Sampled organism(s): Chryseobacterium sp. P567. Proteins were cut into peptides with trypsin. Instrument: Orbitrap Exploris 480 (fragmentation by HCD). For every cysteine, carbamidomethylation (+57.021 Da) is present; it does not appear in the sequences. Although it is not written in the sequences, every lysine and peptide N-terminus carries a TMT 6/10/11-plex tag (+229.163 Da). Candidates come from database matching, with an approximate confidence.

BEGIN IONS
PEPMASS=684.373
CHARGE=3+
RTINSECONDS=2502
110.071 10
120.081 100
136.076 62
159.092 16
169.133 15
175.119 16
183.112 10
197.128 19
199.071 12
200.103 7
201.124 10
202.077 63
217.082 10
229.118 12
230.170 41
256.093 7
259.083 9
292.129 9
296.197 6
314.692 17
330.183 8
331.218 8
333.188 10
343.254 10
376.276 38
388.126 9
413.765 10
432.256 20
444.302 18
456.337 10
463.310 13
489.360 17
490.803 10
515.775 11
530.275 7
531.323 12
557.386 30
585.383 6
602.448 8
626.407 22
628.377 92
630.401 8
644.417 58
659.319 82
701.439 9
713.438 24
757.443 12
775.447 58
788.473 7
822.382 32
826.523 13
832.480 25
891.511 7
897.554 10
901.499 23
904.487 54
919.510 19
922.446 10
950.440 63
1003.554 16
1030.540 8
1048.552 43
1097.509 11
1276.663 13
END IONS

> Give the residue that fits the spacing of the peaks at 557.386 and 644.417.
The difference is 87.031, which corresponds to serine (S), residue mass 87.032.

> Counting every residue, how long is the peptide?
It has 17 residues.

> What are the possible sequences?
TLLSMGSEVEFPVVASR
Estimated confidence: 99%

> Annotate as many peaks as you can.
120.081  imm(F)
169.133  int(PV-CO)
175.119  y1
183.112  int(LS-H2O)
197.128  int(PV)
199.071  int(SE-H2O)
201.124  int(LS)
217.082  int(SE)
229.118  int(EV)
230.170  tag ion
296.197  int(PVV)
314.692  y6^2+
331.218  b1
333.188  y3
432.256  y4
444.302  b2
531.323  y5
557.386  b3
626.407  b4-H2O
628.377  y6
644.417  b4
757.443  b5-H2O
832.480  b6
891.511  a7
901.499  b7-H2O
904.487  y8
919.510  b7
1003.554  y9
1030.540  b8-H2O
1048.552  b8
1276.663  b10

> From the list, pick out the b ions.
b1, b2, b3, b4, b6, b7, b8 and b10.

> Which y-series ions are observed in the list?
y1, y3, y4, y5, y6, y8 and y9.

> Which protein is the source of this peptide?
Hydrolase Nlp/P60 (EU348_01870, A0A411DHW9, Chryseobacterium indologenes), residues 91 to 107.

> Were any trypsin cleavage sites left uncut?
None present.